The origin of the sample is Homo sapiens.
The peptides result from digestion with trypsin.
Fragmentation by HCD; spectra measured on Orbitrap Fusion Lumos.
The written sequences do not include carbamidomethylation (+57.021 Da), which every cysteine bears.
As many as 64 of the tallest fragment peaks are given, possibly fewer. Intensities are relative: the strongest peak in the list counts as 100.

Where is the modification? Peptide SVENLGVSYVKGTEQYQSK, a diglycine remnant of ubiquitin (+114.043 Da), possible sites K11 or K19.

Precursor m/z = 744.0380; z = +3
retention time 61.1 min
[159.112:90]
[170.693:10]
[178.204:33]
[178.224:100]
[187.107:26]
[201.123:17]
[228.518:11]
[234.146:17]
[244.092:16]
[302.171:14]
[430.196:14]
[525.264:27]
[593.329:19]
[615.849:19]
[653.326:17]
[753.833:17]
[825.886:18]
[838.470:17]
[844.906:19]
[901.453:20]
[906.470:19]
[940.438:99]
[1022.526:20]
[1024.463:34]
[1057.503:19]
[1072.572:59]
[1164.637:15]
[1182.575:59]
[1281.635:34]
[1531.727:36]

When tested against y2 at 234.146, y5 at 653.326 and y8 at 940.438, the placement at K11 holds and the placement at K19 does not. SVENLGVSYVK(gg)GTEQYQSK, modified at K11.

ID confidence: 99%
Ion assignments: {"y2 +SK": 234.146, "y4 +YQ": 525.264, "y5 +Q": 653.326, "y8 +GTE": 940.438, "y9 +K(gg)": 1182.575, "y10 +V": 1281.635, "y12 +SY": 1531.727, "b2 +SV": 187.107, "b4 +EN": 430.196, "b15-NH3++": 844.906, "a2": 159.112, "int(EN)": 244.092}